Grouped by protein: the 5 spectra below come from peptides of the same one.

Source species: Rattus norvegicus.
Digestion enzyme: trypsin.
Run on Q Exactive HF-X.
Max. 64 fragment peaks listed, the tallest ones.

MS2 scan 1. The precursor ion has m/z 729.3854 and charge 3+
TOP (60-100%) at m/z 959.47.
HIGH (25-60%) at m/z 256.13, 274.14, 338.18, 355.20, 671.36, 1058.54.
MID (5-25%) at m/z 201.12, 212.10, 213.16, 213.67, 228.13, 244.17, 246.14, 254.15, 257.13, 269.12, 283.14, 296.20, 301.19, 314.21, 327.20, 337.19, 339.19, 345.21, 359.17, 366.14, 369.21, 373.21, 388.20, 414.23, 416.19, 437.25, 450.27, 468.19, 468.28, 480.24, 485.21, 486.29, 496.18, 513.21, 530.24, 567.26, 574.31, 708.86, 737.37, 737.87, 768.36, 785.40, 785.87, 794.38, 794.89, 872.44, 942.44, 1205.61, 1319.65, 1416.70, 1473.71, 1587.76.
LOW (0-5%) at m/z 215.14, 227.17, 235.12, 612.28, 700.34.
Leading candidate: TATVLINGPNFVSSNPHVYR
Confidence in the match: 0.99
Alternative assignments: none
Peak assignments: 213.16 [int VL]; 235.12 [int PH]; 246.14 [a3]; 256.13 [b3-H2O]; 274.14 [b3]; 314.21 [int TVL]; 338.18 [y2]; 355.20 [b4-H2O]; 359.17 [int PNF]; 373.21 [b4]; 416.19 [int GPNF]; 437.25 [y3]; 468.28 [b5-H2O]; 480.24 [y8++]; 486.29 [b5]; 574.31 [y4]; 671.36 [y5]; 700.34 [y12-NH3++]; 708.86 [y12++]; 737.37 [y13++]; 737.87 [y13++ isotope]; 785.40 [y6]; 785.87 [y14-NH3++]; 794.38 [y14++]; 872.44 [y7]; 942.44 [y8-NH3]; 959.47 [y8]; 1058.54 [y9]; 1205.61 [y10]; 1319.65 [y11]; 1416.70 [y12]; 1473.71 [y13]; 1587.76 [y14]

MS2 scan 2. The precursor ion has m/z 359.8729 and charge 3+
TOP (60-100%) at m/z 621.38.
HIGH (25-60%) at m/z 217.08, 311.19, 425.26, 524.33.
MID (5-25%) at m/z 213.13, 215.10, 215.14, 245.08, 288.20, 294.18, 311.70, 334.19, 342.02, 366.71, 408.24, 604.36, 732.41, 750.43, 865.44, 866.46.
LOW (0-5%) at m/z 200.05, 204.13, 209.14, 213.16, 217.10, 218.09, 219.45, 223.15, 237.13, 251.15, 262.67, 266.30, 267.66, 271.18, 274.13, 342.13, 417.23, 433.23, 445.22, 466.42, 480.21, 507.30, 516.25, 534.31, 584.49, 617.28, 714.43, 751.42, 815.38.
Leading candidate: LVDEPVHIR
Confidence in the match: 0.99
Alternative assignments: none
Peak assignments: 213.16 [b2]; 215.10 [int VD]; 251.15 [int HI]; 262.67 [y4++]; 271.18 [y2-NH3]; 288.20 [y2]; 311.19 [y5++]; 342.13 [int DEP]; 366.71 [y6-H2O++]; 408.24 [y3-NH3]; 425.26 [y3]; 433.23 [y7++]; 507.30 [y4-NH3]; 524.33 [y4]; 604.36 [y5-NH3]; 621.38 [y5]; 732.41 [y6-H2O]; 750.43 [y6]; 865.44 [y7]

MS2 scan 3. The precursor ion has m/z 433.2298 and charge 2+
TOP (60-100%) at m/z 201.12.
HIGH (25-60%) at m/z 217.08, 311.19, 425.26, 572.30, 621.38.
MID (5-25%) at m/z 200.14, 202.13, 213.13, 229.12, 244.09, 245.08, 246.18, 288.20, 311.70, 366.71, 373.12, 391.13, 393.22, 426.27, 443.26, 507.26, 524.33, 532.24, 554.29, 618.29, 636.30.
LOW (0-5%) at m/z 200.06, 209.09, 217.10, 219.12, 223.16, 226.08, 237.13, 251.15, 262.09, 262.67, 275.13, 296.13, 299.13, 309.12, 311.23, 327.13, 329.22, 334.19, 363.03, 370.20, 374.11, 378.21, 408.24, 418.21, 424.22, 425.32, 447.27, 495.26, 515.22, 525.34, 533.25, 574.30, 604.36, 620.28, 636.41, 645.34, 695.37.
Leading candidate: DEPVHIR
Confidence in the match: 0.85
Alternative assignments: anything else (0.15)
Peak assignments: 217.08 [a2]; 245.08 [b2]; 262.67 [y4++]; 288.20 [y2]; 311.19 [y5++]; 366.71 [y6-H2O++]; 408.24 [y3-NH3]; 424.22 [p-H2O++]; 425.26 [y3]; 447.27 [int PVHI]; 524.33 [y4]; 604.36 [y5-NH3]; 621.38 [y5]

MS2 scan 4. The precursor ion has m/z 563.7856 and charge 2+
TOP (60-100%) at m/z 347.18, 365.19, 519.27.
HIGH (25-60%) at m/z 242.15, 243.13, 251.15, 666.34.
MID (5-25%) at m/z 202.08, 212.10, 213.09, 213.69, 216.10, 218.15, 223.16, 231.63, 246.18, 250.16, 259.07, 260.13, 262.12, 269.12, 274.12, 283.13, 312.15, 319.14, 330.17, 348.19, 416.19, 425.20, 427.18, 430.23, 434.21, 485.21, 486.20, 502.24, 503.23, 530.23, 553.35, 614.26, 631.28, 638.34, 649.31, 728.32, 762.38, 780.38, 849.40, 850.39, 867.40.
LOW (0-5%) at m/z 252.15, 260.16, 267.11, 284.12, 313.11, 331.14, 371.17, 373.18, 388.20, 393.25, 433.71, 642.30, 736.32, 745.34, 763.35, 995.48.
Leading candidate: HLNPGFNSQL
Confidence in the match: 0.99
Alternative assignments: none
Peak assignments: 216.10 [int SQ]; 242.15 [y2-H2O]; 243.13 [y2-NH3]; 251.15 [b2]; 260.16 [y2]; 262.12 [int FN]; 319.14 [int GFN]; 330.17 [y3-NH3]; 347.18 [b3-H2O]; 365.19 [b3]; 425.20 [b8-H2O++]; 434.21 [b8++]; 502.24 [b5-NH3]; 519.27 [b5]; 631.28 [int PGFNSQ]; 638.34 [a6]; 649.31 [b6-NH3]; 666.34 [b6]; 745.34 [y7-NH3]; 762.38 [y7]; 763.35 [b7-NH3]; 780.38 [b7]; 849.40 [b8-H2O]; 850.39 [b8-NH3]; 867.40 [b8]; 995.48 [b9]

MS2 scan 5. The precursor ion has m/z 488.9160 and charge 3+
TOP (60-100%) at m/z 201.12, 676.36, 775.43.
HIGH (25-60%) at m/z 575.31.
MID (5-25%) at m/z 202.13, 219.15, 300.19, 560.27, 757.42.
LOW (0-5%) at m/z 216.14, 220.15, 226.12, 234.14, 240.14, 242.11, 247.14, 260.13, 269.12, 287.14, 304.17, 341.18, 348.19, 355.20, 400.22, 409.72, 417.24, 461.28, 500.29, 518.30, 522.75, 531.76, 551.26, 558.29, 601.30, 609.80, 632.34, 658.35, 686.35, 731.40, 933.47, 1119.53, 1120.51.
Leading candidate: FVVGEDDKNLNSK
Confidence in the match: 0.99
Alternative assignments: none
Peak assignments: 219.15 [a2]; 247.14 [b2]; 348.19 [y3]; 409.72 [y7++]; 461.28 [y4]; 522.75 [y9-H2O++]; 531.76 [y9++]; 551.26 [y10-H2O++]; 558.29 [y5-NH3]; 560.27 [y10++]; 575.31 [y5]; 601.30 [y11-NH3++]; 609.80 [y11++]; 933.47 [y8]; 1119.53 [y10]

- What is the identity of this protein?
  Bile acid-CoA:amino acid N-acyltransferase (Baat, Q63276).

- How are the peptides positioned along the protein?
  LVDEPVHIR (12-20), DEPVHIR (14-20), TATVLINGPNFVSSNPHVYR (252-271), FVVGEDDKNLNSK (322-334), HLNPGFNSQL (411-420).

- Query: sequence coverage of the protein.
  Coverage = 52/420 residues = 12%.